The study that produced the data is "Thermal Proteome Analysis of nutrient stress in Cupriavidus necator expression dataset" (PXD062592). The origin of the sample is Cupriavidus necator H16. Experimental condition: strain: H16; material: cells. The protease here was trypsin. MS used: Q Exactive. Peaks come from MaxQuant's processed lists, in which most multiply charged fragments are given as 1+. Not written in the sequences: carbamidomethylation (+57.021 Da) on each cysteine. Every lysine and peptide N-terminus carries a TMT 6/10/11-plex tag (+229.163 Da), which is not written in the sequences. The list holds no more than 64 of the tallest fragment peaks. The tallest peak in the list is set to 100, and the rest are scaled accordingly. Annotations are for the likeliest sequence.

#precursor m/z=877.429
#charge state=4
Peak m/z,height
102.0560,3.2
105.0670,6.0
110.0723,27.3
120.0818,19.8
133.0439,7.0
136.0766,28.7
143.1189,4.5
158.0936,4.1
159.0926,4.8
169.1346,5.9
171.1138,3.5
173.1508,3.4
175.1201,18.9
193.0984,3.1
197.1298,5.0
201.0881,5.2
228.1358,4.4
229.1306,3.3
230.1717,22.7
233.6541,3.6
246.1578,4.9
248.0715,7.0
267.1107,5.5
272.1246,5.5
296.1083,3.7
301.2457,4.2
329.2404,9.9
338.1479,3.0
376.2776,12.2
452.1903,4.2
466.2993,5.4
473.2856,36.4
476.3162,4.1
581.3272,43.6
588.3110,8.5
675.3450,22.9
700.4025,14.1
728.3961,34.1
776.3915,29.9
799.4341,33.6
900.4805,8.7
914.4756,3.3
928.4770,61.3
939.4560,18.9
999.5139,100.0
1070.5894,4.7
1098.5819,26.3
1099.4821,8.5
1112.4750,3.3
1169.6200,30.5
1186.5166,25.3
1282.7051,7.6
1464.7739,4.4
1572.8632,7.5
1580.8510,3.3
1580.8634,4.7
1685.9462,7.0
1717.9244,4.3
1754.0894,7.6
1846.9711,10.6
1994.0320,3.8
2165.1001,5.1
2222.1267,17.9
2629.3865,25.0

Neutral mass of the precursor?
3505.687 Da, from (m/z − 1.00728) × 4.

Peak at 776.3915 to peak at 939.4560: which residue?
Observed 163.0645, residue mass 163.0633, matched to tyrosine (Y).

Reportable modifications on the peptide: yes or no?
No.

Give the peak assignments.
| m/z | ion |
|---|---|
| 175.1201 | y1 |
| 246.1578 | y2 |
| 473.2856 | y5 |
| 588.3110 | y6 |
| 675.3450 | y7 |
| 776.3915 | y8 |
| 939.4560 | y9 |
| 1099.4821 | y10 |
| 1186.5166 | y11 |
| 329.2404 | b1 |
| 466.2993 | b2 |
| 233.6541 | b2++ |
| 581.3272 | b3 |
| 728.3961 | b4 |
| 799.4341 | b5 |
| 928.4770 | b6 |
| 999.5139 | b7 |
| 1098.5819 | b8 |
| 1169.6200 | b9 |
| 1282.7051 | b10 |
| 1580.8634 | b13 |
| 1717.9244 | b14 |
| 1846.9711 | b15 |
| 1994.0320 | b16 |
| 2165.1001 | b18 |
| 2222.1267 | b19 |
| 158.0936 | y1-NH3 |
| 229.1306 | y2-NH3 |
| 301.2457 | a1 |
| 700.4025 | a4 |
| 900.4805 | a6 |
| 1070.5894 | a8 |
| 143.1189 | int AV-CO |
| 171.1138 | int AV |
| 201.0881 | int AE |
| 228.1358 | int IN |
| 248.0715 | int SC |
| 267.1107 | int HE |
| 272.1246 | int AEA |
| 338.1479 | int AHE |
| 452.1903 | int NAHE |
| 102.0560 | imm E |
| 110.0723 | imm H |
| 120.0818 | imm F |
| 133.0439 | imm C(cam) |
| 136.0766 | imm Y |
| 230.1717 | cleaved tag |

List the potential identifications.
1. VHDFAEAVALINAHEFGNGVSCYTSDGGIAR, probability 0.99

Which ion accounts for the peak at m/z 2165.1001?
mz=2165.1001; ion=b18; description=the first 18 residues (VHDFAEAVALINAHEFGN), charge 1+

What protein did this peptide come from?
methylmalonate-semialdehyde dehydrogenase (CoA acylating) (mmsA2, Q0K5K0), residues 404 to 434.

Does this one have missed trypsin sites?
None were missed.

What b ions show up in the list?
b1, b2, b3, b4, b5, b6, b7, b8, b9, b10, b13, b14, b15, b16, b18 and b19.